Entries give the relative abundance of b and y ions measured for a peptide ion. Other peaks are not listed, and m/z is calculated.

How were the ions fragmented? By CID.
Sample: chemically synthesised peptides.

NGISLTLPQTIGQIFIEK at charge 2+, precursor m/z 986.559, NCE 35
389.239; 2.0 [y(3)+]
536.308; 6.0 [y(4)+]
586.320; 3.0 [b(6)+]
637.361; 4.0 [y(11)++]
649.392; 3.0 [y(5)+]
699.404; 7.0 [b(7)+]
777.451; 1.0 [y(6)+]
834.472; 18.0 [y(7)+]
844.485; 4.0 [y(15)++]
924.515; 2.0 [b(9)+]
929.538; 2.0 [y(17)++]
947.556; 3.0 [y(8)+]
1025.563; 1.0 [b(10)+]
1048.604; 3.0 [y(9)+]
1138.647; 6.0 [b(11)+]
1273.715; 100.0 [y(11)+]
1323.727; 3.0 [b(13)+]
1386.799; 11.0 [y(12)+]
1436.811; 5.0 [b(14)+]
1487.847; 11.0 [y(13)+]
1583.879; 2.0 [b(15)+]
1600.931; 1.0 [y(14)+]
1687.963; 4.0 [y(15)+]
1696.963; 2.0 [b(16)+]

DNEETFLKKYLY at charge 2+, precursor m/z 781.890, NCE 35
230.077; 4.0 [b(2)+]
295.165; 9.0 [y(2)+]
359.120; 9.0 [b(3)+]
458.229; 3.0 [y(3)+]
488.162; 9.0 [b(4)+]
489.232; 4.0 [b(8)++]
538.313; 5.0 [y(8)++]
553.280; 3.0 [b(9)++]
586.324; 30.0 [y(4)+]
589.210; 8.0 [b(5)+]
602.834; 15.0 [y(9)++]
634.812; 28.0 [b(10)++]
667.356; 16.0 [y(10)++]
691.354; 100.0 [b(11)++]
714.419; 31.0 [y(5)+]
724.377; 62.0 [y(11)++]
736.278; 9.0 [b(6)+]
827.503; 20.0 [y(6)+]
849.362; 15.0 [b(7)+]
974.571; 19.0 [y(7)+]
977.457; 3.0 [b(8)+]
1075.619; 28.0 [y(8)+]
1105.552; 28.0 [b(9)+]
1204.661; 11.0 [y(9)+]
1268.616; 17.0 [b(10)+]
1333.704; 2.0 [y(10)+]
1381.700; 2.0 [b(11)+]

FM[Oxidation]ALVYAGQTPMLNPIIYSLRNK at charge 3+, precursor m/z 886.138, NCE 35
295.111; 2.0 [b(2)+]
366.148; 5.0 [b(3)+]
479.232; 5.0 [b(4)+]
552.332; 2.0 [y(9)++]
578.301; 8.0 [b(5)+]
609.354; 1.0 [y(10)++]
617.373; 2.0 [y(5)+]
665.896; 1.0 [y(11)++]
741.364; 5.0 [b(6)+]
780.436; 24.0 [y(6)+]
812.401; 10.0 [b(7)+]
830.466; 15.0 [y(14)++]
869.423; 3.0 [b(8)+]
893.520; 1.0 [y(7)+]
894.495; 2.0 [y(15)++]
923.006; 53.0 [y(16)++]
958.525; 40.0 [y(17)++]
997.481; 3.0 [b(9)+]
1040.056; 100.0 [y(18)++]
1089.591; 51.0 [y(19)++]
1098.529; 5.0 [b(10)+]
1103.657; 2.0 [y(9)+]
1146.133; 17.0 [y(20)++]
1181.651; 41.0 [y(21)++]
1217.700; 1.0 [y(10)+]

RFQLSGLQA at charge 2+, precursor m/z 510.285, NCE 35
218.114; 8.0 [y(2)+]
304.177; 1.0 [b(2)+]
331.198; 1.0 [y(3)+]
345.190; 2.0 [b(6)++]
401.732; 65.0 [b(7)++]
432.235; 16.0 [b(3)+]
465.761; 100.0 [b(8)++]
475.251; 9.0 [y(5)+]
545.319; 12.0 [b(4)+]
588.335; 4.0 [y(6)+]
632.352; 11.0 [b(5)+]
689.373; 14.0 [b(6)+]
802.457; 28.0 [b(7)+]
930.516; 1.0 [b(8)+]

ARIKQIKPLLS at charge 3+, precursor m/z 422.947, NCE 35
219.134; 2.4 [y(2)+]
299.195; 2.4 [b(5)++]
341.230; 3.5 [b(3)+]
355.737; 9.4 [b(6)++]
399.758; 2.4 [y(7)++]
468.311; 1.2 [b(8)++]
469.325; 12.9 [b(4)+]
524.853; 29.4 [b(9)++]
557.366; 2.4 [y(5)+]
581.395; 100.0 [b(10)++]
670.450; 2.4 [y(6)+]
710.467; 2.4 [b(6)+]

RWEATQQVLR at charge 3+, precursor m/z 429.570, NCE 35
175.119; 8.2 [y(1)+]
194.139; 1.0 [y(3)++]
258.169; 8.2 [y(4)++]
272.137; 3.1 [b(4)++]
288.203; 33.0 [y(2)+]
322.198; 60.8 [y(5)++]
343.188; 5.2 [b(2)+]
372.722; 17.5 [y(6)++]
386.690; 22.7 [b(6)++]
387.271; 66.0 [y(3)+]
408.240; 35.1 [y(7)++]
450.720; 43.3 [b(7)++]
472.230; 8.2 [b(3)+]
500.254; 52.5 [b(8)++]
515.330; 100.0 [y(4)+]
543.267; 30.9 [b(4)+]
556.796; 14.4 [b(9)++]
565.801; 2.1 [y(9)++]
643.389; 17.5 [y(5)+]
644.315; 28.9 [b(5)+]
744.436; 3.1 [y(6)+]
772.374; 5.2 [b(6)+]
900.432; 2.1 [b(7)+]

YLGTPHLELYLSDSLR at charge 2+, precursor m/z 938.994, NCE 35
277.155; 2.0 [b(2)+]
334.176; 1.0 [b(3)+]
375.235; 18.0 [y(3)+]
435.224; 4.0 [b(4)+]
490.262; 4.0 [y(4)+]
577.294; 17.0 [y(5)+]
669.336; 5.0 [b(6)+]
673.359; 19.0 [y(11)++]
690.378; 20.0 [y(6)+]
721.886; 100.0 [y(12)++]
772.409; 6.0 [y(13)++]
782.420; 11.0 [b(7)+]
800.920; 21.0 [y(14)++]
853.441; 31.0 [y(7)+]
857.462; 8.0 [y(15)++]
911.462; 14.0 [b(8)+]
966.525; 29.0 [y(8)+]
1024.546; 11.0 [b(9)+]
1095.568; 49.0 [y(9)+]
1187.609; 8.0 [b(10)+]
1208.652; 42.0 [y(10)+]
1300.694; 10.0 [b(11)+]
1345.711; 14.0 [y(11)+]
1387.726; 2.0 [b(12)+]
1442.764; 69.0 [y(12)+]
1502.753; 11.0 [b(13)+]
1600.833; 6.0 [y(14)+]
1702.869; 1.0 [b(15)+]

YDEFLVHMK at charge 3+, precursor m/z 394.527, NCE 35
147.113; 9.0 [y(1)+]
208.110; 4.0 [y(3)++]
257.644; 6.0 [y(4)++]
278.153; 20.0 [y(2)+]
279.098; 24.0 [b(2)+]
314.186; 7.0 [y(5)++]
387.720; 48.0 [y(6)++]
408.140; 2.0 [b(3)+]
415.212; 11.0 [y(3)+]
452.241; 100.0 [y(7)++]
452.714; 31.0 [b(7)++]
509.755; 55.0 [y(8)++]
514.281; 14.0 [y(4)+]
518.234; 3.0 [b(8)++]
555.209; 8.0 [b(4)+]
627.365; 4.0 [y(5)+]
668.293; 3.0 [b(5)+]
774.433; 4.0 [y(6)+]

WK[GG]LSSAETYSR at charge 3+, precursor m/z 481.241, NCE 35
175.119; 11.0 [y(1)+]
213.111; 3.0 [y(3)++]
215.116; 5.0 [b(2)++]
262.151; 40.0 [y(2)+]
263.635; 20.0 [y(4)++]
271.658; 1.0 [b(3)++]
315.174; 2.0 [b(4)++]
328.156; 17.0 [y(5)++]
358.690; 9.0 [b(5)++]
363.674; 11.0 [y(6)++]
394.208; 43.0 [b(6)++]
407.190; 7.0 [y(7)++]
425.214; 71.0 [y(3)+]
429.224; 19.0 [b(2)+]
450.707; 7.0 [y(8)++]
458.730; 100.0 [b(7)++]
507.249; 16.0 [y(9)++]
509.254; 69.0 [b(8)++]
526.262; 78.0 [y(4)+]
542.309; 9.0 [b(3)+]
590.785; 28.0 [b(9)++]
628.318; 5.0 [y(10)++]
629.341; 15.0 [b(4)+]
634.301; 6.0 [b(10)++]
655.305; 48.0 [y(5)+]
716.373; 23.0 [b(5)+]
726.342; 2.0 [y(6)+]
787.410; 34.0 [b(6)+]
813.374; 2.0 [y(7)+]
916.452; 9.0 [b(7)+]
1017.500; 1.0 [b(8)+]

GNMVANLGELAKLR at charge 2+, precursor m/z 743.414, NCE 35
288.203; 12.5 [y(2)+]
303.112; 23.6 [b(3)+]
393.745; 5.6 [y(7)++]
402.181; 5.6 [b(4)+]
416.298; 22.2 [y(3)+]
450.287; 5.6 [y(8)++]
473.218; 9.7 [b(5)+]
487.335; 18.1 [y(4)+]
507.309; 5.6 [y(9)++]
542.827; 22.2 [y(10)++]
587.261; 6.9 [b(6)+]
592.362; 41.7 [y(11)++]
599.816; 9.7 [b(12)++]
600.419; 37.5 [y(5)+]
656.358; 15.3 [b(13)++]
657.882; 41.7 [y(12)++]
700.345; 38.9 [b(7)+]
714.903; 62.5 [y(13)++]
729.462; 38.9 [y(6)+]
757.366; 5.6 [b(8)+]
786.483; 100.0 [y(7)+]
886.409; 6.9 [b(9)+]
899.567; 44.4 [y(8)+]
999.493; 12.5 [b(10)+]
1013.610; 63.9 [y(9)+]
1070.530; 6.9 [b(11)+]
1084.647; 97.2 [y(10)+]
1183.716; 25.0 [y(11)+]
1198.625; 6.9 [b(12)+]
1311.709; 16.7 [b(13)+]
1314.756; 5.6 [y(12)+]

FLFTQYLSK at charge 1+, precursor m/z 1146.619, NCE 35
408.228; 4.8 [b(3)+]
509.276; 20.2 [b(4)+]
510.292; 81.0 [y(4)+]
637.334; 15.5 [b(5)+]
638.351; 40.5 [y(5)+]
739.398; 76.2 [y(6)+]
800.398; 100.0 [b(6)+]
886.467; 88.1 [y(7)+]
913.482; 88.1 [b(7)+]
999.551; 14.3 [y(8)+]
1000.514; 60.7 [b(8)+]

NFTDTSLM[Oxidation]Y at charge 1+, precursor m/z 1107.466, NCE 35
329.117; 7.0 [y(2)+]
363.166; 1.0 [b(3)+]
442.201; 8.0 [y(3)+]
478.193; 4.0 [b(4)+]
529.233; 11.0 [y(4)+]
579.241; 13.0 [b(5)+]
630.280; 25.0 [y(5)+]
666.273; 15.0 [b(6)+]
745.307; 15.0 [y(6)+]
779.357; 62.0 [b(7)+]
846.355; 37.0 [y(7)+]
926.392; 100.0 [b(8)+]
993.423; 10.0 [y(8)+]

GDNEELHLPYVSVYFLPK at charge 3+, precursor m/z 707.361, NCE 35
244.166; 9.0 [y(2)+]
357.250; 6.0 [y(3)+]
383.729; 1.0 [y(6)++]
416.141; 1.0 [b(4)+]
427.245; 6.0 [y(7)++]
476.779; 9.0 [y(8)++]
503.235; 4.0 [b(9)++]
504.318; 15.0 [y(4)+]
545.184; 2.0 [b(5)+]
584.767; 12.0 [b(10)++]
606.837; 7.0 [y(10)++]
634.301; 82.0 [b(11)++]
658.268; 2.0 [b(6)+]
663.379; 7.0 [y(11)++]
667.381; 72.0 [y(5)+]
677.817; 27.0 [b(12)++]
727.352; 16.0 [b(13)++]
731.908; 7.0 [y(12)++]
766.450; 25.0 [y(6)+]
788.450; 8.0 [y(13)++]
795.327; 4.0 [b(7)+]
808.883; 11.0 [b(14)++]
852.972; 9.0 [y(14)++]
853.482; 100.0 [y(7)+]
882.417; 14.0 [b(15)++]
908.411; 9.0 [b(8)+]
917.493; 7.0 [y(15)++]
938.959; 24.0 [b(16)++]
952.550; 17.0 [y(8)+]
974.514; 8.0 [y(16)++]
987.486; 2.0 [b(17)++]
1115.614; 4.0 [y(9)+]
1168.527; 10.0 [b(10)+]
1212.666; 3.0 [y(10)+]
1267.595; 6.0 [b(11)+]

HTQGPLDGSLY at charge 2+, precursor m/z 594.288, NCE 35
182.081; 25.7 [y(1)+]
239.114; 5.7 [b(2)+]
261.127; 2.9 [b(5)++]
295.165; 34.3 [y(2)+]
367.172; 5.7 [b(3)+]
382.197; 5.7 [y(3)+]
403.693; 5.7 [b(8)++]
424.194; 11.4 [b(4)+]
439.219; 34.3 [y(4)+]
447.209; 31.4 [b(9)++]
503.751; 100.0 [b(10)++]
521.247; 5.7 [b(5)+]
554.246; 34.3 [y(5)+]
634.331; 34.3 [b(6)+]
667.330; 2.9 [y(6)+]
749.358; 28.6 [b(7)+]
764.383; 11.4 [y(7)+]
806.379; 14.3 [b(8)+]
821.404; 8.6 [y(8)+]
893.411; 74.3 [b(9)+]
1006.495; 91.4 [b(10)+]